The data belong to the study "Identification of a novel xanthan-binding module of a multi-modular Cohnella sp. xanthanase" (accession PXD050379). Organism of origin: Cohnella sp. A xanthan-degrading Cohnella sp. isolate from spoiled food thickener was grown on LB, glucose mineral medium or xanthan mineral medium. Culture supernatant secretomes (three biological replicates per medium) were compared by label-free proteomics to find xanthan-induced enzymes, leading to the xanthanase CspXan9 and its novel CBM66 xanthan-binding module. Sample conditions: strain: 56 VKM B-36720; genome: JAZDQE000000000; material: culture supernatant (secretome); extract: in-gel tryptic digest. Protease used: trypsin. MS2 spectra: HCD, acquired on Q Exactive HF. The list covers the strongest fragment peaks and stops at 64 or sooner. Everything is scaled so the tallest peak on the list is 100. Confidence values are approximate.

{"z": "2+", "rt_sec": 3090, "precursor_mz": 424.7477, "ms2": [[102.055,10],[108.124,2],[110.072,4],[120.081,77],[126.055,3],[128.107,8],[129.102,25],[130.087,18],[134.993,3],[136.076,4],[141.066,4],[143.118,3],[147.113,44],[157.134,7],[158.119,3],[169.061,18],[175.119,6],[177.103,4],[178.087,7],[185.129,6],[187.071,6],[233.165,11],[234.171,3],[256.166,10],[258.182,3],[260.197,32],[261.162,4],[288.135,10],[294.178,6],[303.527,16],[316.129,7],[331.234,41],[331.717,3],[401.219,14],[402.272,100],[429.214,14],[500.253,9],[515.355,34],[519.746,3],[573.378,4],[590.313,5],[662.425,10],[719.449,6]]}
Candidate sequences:
* EGFIAALK (0.50)
* EGFLAALK (0.50)
Explained peaks (top candidate): a1 102.055; F immonium 120.081; y1-H2O 129.102; y1-NH3 130.087; y1 147.113; internal-IA-CO 157.134; b2-H2O 169.061; internal-IA 185.129; b2 187.071; internal-FI-CO 233.165; internal-IAA 256.166; y5++ 258.182; y2 260.197; internal-FI 261.162; b3-H2O 316.129; y3 331.234; y6++ 331.717; y4 402.272; b4-H2O 429.214; b5-H2O 500.253; y5 515.355; y6 662.425; y7 719.449